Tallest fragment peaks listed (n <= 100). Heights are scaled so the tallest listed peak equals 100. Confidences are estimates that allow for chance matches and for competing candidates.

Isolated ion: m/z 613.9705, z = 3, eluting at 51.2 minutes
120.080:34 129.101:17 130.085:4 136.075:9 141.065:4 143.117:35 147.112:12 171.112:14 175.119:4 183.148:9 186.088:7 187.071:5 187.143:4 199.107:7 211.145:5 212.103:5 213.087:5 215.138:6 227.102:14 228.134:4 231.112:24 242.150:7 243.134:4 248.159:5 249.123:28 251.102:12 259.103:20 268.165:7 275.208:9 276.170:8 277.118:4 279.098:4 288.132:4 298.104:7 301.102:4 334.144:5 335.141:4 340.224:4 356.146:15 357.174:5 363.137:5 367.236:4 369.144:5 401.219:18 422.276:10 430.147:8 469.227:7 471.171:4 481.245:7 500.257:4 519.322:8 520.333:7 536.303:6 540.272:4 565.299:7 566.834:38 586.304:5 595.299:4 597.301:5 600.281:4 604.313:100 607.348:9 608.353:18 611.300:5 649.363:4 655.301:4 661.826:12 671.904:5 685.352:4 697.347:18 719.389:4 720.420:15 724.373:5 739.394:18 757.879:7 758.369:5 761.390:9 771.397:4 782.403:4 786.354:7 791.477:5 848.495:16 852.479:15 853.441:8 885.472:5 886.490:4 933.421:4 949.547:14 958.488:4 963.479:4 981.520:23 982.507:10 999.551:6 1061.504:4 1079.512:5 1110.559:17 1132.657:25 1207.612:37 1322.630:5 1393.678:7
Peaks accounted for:
147.112 → y1 +K
275.208 → y2 +K
422.276 → y3 +F
608.353 → y4 +W
739.394 → y5 +M
852.479 → y6 +I
981.520 → y7 +E
1110.559 → y8 +E
1207.612 → y9 +P
604.313 → y9^2
1322.630 → y10 +D
661.826 → y10^2
1393.678 → y11 +A
697.347 → y11^2
782.403 → y13^2 +GI
277.118 → b2 +EF
334.144 → b3 +G
129.101 → y1-18
130.085 → y1-17
595.299 → y9-18^2
259.103 → b2-18
500.257 → b5-18
249.123 → a2
143.117 → internal-GI-28
171.112 → internal-GI
187.071 → internal-AD
199.107 → internal-PE-28
213.087 → internal-DP
215.138 → internal-EI-28
227.102 → internal-PE
242.150 → internal-GIA
243.134 → internal-EI
276.170 → internal-FK
356.146 → internal-PEE
357.174 → internal-GIAD
469.227 → internal-PEEI
471.171 → internal-DPEE
786.354 → internal-PEEIMW
120.080 → immonium F
ID: EFGIADPEEIMWFKK
Confidence in the match: 99%
Not ruled out: none close
Mods: none
Precursor error: -0.9 ppm
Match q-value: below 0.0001
Stretches of unproven order: E1-F2

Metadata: Organism of origin: Mus musculus. Experimental condition: material: liver; extract: carbamyl-lysine peptide immunoenrichment. Protease for the digest: trypsin. Instrument: Orbitrap Fusion Lumos, HCD.